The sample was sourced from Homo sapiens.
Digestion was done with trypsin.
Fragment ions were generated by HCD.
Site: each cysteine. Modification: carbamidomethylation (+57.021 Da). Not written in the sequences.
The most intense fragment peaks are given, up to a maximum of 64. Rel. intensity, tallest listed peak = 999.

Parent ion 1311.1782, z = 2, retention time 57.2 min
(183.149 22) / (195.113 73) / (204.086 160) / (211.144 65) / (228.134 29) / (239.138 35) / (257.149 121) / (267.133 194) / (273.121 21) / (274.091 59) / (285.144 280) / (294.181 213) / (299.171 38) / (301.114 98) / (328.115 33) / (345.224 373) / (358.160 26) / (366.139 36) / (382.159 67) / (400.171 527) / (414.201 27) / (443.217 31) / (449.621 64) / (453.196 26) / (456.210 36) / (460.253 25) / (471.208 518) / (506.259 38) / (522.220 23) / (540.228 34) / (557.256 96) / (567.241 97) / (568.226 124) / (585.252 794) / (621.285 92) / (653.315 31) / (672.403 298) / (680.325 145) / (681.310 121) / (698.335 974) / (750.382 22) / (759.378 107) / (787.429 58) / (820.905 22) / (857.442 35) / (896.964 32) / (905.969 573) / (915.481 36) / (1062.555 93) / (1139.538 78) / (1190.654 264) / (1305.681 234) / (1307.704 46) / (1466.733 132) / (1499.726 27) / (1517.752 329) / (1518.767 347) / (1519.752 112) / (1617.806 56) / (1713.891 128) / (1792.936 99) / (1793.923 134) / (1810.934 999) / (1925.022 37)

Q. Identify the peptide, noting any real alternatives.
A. [+42.0106]-IEDANLIPPVPDDKFQDLVDAVR (confidence 0.99)

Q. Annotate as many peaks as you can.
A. 183.15 is internal-IP-CO | 195.11 is internal-PP | 211.14 is internal-IP | 228.13 is internal-NL | 257.15 is a(2) | 267.13 is b(2)-H2O | 285.14 is b(2) | 294.18 is internal-PPV | 299.17 is internal-ANL | 301.11 is internal-DAN | 328.12 is internal-PDD | 345.22 is y(3) | 382.16 is b(3)-H2O | 400.17 is b(3) | 414.20 is internal-DANL | 453.20 is b(4)-H2O | 456.21 is internal-PDDK | 460.25 is y(4) | 471.21 is b(4) | 506.26 is internal-PPVPD | 557.26 is a(5) | 567.24 is b(5)-H2O | 568.23 is b(5)-NH3 | 585.25 is b(5) | 621.29 is internal-PPVPDD | 672.40 is y(6) | 680.33 is b(6)-H2O | 681.31 is b(6)-NH3 | 698.34 is b(6) | 750.38 is y(13)-H2O^2 | 759.38 is y(13)^2 | 787.43 is y(7) | 857.44 is y(15)^2 | 896.96 is y(16)-H2O^2 | 905.97 is y(16)^2 | 915.48 is y(8) | 1062.56 is y(9) | 1190.65 is y(10) | 1305.68 is y(11) | 1517.75 is y(13) | 1518.77 is y(13)+i | 1713.89 is y(15) | 1810.93 is y(16)

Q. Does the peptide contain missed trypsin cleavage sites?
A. The missed-cleavage count is 1, with no cut after K14.

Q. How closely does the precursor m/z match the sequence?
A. m/z calculated: 1311.1765. Resulting error: +1.3 ppm.

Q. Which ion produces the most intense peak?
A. m/z 1810.934 represents y(16), namely the last 16 residues (PPVPDDKFQDLVDAVR), charge 1+.